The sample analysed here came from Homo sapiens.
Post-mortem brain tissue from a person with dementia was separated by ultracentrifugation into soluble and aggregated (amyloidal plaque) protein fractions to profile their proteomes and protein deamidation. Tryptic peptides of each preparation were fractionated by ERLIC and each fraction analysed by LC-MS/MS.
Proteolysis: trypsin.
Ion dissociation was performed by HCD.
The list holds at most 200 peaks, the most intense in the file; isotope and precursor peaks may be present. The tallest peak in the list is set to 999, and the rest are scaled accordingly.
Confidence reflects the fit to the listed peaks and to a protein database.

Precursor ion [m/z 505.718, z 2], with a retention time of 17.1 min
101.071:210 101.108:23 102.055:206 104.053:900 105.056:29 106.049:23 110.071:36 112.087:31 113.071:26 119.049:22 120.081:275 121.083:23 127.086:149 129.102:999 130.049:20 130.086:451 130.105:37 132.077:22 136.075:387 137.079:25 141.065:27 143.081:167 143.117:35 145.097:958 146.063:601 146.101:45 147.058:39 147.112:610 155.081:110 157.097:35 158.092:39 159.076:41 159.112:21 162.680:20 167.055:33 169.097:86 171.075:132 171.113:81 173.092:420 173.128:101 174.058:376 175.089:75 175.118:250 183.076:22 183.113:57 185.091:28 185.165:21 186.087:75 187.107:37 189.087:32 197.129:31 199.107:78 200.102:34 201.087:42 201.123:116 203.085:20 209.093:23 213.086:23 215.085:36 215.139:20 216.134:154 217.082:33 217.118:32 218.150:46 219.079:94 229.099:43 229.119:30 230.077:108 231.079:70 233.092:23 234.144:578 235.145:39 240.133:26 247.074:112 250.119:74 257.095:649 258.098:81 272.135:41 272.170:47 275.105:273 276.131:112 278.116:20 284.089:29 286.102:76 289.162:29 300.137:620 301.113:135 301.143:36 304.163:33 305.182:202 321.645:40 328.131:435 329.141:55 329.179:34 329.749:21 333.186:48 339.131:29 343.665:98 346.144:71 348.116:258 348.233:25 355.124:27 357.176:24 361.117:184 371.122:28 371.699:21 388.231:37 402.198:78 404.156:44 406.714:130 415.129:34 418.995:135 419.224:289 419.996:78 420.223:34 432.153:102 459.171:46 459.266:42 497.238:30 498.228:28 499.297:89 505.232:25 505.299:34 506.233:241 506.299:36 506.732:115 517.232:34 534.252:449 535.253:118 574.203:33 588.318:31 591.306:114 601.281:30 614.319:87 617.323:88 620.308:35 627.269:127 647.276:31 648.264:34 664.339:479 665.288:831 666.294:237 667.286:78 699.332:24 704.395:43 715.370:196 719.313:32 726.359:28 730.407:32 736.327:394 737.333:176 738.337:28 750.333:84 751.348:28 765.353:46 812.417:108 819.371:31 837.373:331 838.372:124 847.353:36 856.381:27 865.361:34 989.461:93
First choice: (+42.01)-MTAMDNASK
Chance of being right: 99%
Mods: acetylation on the N-terminus
Molecular formula: C39H67N11O16S2
Intensity explained: 60%
Protein match: ATP synthase F(1) complex subunit gamma, mitochondrial (ATP5F1C, P36542)
Residues: 254-262
Organism: Homo sapiens
Order not fixed by the main ion series: none
Annotated peaks: 101.108 immonium K, 104.053 immonium M, 105.056 immonium M iso1, 129.102 y1-H2O, 130.086 y1-NH3, 130.105 y1-H2O iso1, 141.065 internal AS-H2O, 145.097 internal TA-CO, 146.063 a1, 146.101 internal TA-CO iso1, 147.112 y1, 155.081 internal TA-H2O, 158.092 internal NA-CO, 159.076 internal AS, 173.092 internal TA, 174.058 b1, 175.089 internal AM-CO, 186.087 internal NA, 203.085 internal AM, 216.134 y2-H2O, 217.118 y2-NH3, 219.079 internal MD-CO, 230.077 internal DN, 234.144 y2, 235.145 y2 iso1, 247.074 internal MD, 257.095 b2-H2O, 258.098 b2-H2O iso1, 275.105 b2, 301.113 internal DNA, 305.182 y3, 328.131 b3-H2O, 346.144 b3, 361.117 internal MDN, 402.198 y4-NH3, 419.224 y4, 432.153 internal AMDN, 459.171 b4-H2O, 534.252 y5, 535.253 y5 iso1, 574.203 b5-H2O, 647.276 y6-H2O, 648.264 y6-NH3, 665.288 y6, 666.294 y6 iso1, 736.327 y7, 737.333 y7 iso1, 738.337 y7 iso2, 819.371 y8-H2O, 837.373 y8, 838.372 y8 iso1